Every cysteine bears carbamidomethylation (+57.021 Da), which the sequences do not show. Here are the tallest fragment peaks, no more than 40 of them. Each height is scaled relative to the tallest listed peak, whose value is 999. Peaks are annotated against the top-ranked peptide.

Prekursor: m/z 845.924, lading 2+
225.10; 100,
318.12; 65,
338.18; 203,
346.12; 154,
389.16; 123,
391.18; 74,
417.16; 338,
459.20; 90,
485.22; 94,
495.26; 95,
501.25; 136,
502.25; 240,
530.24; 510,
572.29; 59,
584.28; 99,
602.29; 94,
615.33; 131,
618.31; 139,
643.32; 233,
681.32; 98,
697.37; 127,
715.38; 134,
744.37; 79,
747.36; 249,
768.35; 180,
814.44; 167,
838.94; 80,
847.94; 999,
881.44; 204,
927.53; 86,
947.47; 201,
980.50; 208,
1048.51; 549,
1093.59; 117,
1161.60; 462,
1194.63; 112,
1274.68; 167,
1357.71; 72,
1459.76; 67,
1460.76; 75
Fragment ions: 947.47 (y8), 1048.51 (y9 +T), 1161.60 (y10 +I), 1274.68 (y11 +I), 1459.76 (y14 +GGA), 346.12 (b4), 417.16 (b5 +A), 530.24 (b6 +I), 643.32 (b7 +I), 744.37 (b8 +T), 318.12 (a4), 389.16 (a5), 502.25 (a6), 615.33 (a7), 1460.76 (y14 iso1)
Proposed sequence: ACGGAIITTIENLDDK, probable, 90%
Modified residues: only the fixed ones | Monoisotopic mass: 1689.8244 Da | Bonds covered: 6 of 15 | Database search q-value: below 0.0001 | Order taken from the database: A1-C2, T9-K16

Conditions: The biological material was derived from Adineta vaga. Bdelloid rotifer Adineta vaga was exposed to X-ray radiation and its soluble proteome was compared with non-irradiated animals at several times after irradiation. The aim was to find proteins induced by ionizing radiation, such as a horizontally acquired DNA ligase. Digested with trypsin. Instrument | timsTOF Pro.